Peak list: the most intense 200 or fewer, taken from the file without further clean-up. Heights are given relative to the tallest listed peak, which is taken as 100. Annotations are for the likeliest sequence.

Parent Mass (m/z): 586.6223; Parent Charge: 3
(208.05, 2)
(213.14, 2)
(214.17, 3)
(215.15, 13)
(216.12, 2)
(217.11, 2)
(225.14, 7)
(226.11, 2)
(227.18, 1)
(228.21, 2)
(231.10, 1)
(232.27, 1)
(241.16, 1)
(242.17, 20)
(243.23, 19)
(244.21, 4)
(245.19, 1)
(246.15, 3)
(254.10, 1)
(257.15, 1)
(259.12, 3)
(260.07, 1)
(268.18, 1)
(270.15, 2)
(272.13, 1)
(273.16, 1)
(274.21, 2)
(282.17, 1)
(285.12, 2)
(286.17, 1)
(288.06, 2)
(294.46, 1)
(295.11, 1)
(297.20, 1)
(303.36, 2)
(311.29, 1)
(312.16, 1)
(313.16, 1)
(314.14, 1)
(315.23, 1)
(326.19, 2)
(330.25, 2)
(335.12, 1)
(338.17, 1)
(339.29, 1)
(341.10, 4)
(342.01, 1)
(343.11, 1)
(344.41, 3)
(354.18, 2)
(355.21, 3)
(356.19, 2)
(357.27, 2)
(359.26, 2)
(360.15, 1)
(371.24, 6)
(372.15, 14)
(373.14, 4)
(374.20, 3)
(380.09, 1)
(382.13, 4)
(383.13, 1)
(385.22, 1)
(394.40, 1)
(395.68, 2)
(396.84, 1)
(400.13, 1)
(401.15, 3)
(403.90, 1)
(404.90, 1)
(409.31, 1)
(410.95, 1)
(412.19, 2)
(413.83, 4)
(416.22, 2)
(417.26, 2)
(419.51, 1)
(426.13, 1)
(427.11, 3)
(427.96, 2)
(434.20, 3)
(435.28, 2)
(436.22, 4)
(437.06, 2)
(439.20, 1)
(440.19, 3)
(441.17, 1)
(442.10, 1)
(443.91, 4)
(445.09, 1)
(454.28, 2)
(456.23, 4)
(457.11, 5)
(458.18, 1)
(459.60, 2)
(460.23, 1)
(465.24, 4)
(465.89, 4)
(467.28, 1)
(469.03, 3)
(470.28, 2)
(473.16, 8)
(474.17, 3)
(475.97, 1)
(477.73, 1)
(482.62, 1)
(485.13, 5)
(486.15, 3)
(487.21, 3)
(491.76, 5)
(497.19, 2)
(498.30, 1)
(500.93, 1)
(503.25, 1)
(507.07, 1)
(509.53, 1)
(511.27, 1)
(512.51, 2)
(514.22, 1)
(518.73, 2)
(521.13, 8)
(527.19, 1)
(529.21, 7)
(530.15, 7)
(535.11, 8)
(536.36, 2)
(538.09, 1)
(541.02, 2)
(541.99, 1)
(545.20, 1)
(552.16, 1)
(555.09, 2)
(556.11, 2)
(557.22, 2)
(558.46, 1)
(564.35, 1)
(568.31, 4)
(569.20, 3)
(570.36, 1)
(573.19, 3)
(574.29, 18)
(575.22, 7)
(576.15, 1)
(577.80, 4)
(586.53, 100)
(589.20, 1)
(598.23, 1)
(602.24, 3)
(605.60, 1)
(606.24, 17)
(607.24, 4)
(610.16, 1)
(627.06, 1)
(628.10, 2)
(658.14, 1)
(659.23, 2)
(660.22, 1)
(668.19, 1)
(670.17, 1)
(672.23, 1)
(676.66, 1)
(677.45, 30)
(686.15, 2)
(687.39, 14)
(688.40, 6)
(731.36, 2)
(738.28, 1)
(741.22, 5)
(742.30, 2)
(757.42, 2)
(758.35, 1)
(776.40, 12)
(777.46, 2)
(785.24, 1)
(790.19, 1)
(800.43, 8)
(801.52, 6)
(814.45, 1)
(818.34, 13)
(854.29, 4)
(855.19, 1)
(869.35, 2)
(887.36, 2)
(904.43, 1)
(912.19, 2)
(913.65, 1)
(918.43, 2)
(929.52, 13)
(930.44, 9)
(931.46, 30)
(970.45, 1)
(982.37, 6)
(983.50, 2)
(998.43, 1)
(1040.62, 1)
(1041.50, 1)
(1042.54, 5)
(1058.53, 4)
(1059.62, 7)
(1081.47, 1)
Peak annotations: 274.21 y(2), 371.24 b(6)^2, 382.13 b(3), 383.13 b(3) M+1, 434.20 y(3), 491.76 b(8)^2, 529.21 b(4), 535.11 y(4), 606.24 y(5), 607.24 y(5) M+1, 677.45 y(6), 741.22 b(6), 742.30 b(6) M+1, 776.40 y(7), 777.46 y(7) M+1, 854.29 b(7), 855.19 b(7) M+1, 904.43 y(8), 982.37 b(8), 983.50 b(8) M+1, 1081.47 b(9)
Match: IMHM[Oxidation]PDLQVAATC[Carbamidomethyl]VR, 90%; alternatively IM[Oxidation]HMPDLQVAATC[Carbamidomethyl]VR, 5%
Too few site-determining ions to place the modification firmly.
Modified residues: oxidation on M4 and carbamidomethylation on C13
Calculated monoisotopic mass: 1756.8423 Da
Intensity explained: 17%
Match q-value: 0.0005
Protein's organism: Bacillus subtilis
Precursor neutral mass: 1756.845 Da

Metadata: Organism of origin: Bacillus subtilis subsp. subtilis NCIB 3610 = ATCC 6051 = DSM 10. Recorded for this sample: strain: NCIB 3610; material: pellicle biofilm cells; time: 32 h. Proteolysis was carried out with trypsin. These are HCD spectra. Fragment m/z values are accurate only to about 0.5.